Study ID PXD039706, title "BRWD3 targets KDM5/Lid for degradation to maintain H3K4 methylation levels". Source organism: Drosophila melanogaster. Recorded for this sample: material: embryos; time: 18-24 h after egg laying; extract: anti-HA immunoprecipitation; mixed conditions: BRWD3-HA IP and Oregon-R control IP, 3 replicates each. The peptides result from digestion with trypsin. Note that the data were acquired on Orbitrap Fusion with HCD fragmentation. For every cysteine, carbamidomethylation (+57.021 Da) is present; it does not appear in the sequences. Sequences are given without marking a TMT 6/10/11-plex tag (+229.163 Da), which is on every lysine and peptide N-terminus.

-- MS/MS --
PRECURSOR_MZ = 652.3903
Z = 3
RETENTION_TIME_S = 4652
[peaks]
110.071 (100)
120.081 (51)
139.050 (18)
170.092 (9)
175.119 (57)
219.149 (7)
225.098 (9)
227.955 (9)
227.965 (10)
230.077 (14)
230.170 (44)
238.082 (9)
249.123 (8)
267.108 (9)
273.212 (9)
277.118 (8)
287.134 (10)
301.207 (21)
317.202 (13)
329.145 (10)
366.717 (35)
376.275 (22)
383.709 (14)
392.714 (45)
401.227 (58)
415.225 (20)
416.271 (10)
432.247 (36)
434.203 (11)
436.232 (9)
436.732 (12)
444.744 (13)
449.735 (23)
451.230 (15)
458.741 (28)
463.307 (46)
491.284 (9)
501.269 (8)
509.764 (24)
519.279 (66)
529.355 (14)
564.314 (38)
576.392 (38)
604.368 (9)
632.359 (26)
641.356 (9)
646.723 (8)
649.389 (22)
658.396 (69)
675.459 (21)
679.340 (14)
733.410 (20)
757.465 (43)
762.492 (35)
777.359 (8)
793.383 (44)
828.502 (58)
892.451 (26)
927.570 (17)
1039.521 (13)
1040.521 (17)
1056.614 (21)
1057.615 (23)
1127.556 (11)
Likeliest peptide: SVLEVAVEHSVLSK - very high, 99%
Chemical formula: C82[13C]8H153N19[15N]2O26
Share of listed intensity explained: 39%
Cleavages seen: 13 of 13
Source protein: 26S proteasome non-ATPase regulatory subunit 8 (Rpn12, Q9V436)
Observed mass: 1954.149 Da
Order not shown by the fragments: none
Fragment assignments: {"110.071": "imm H", "658.396": "b(4)", "828.502": "b(6)", "463.307": "y(2)", "230.170": "whole tag", "757.465": "b(5)", "576.392": "y(3)", "762.492": "y(5)", "1057.615": "b(8) isotope", "376.275": "y(1)", "649.389": "y(10) 2+", "675.459": "y(4)", "1056.614": "b(8)", "927.570": "b(7)", "529.355": "b(3)", "317.202": "b(1)", "416.271": "b(2)"}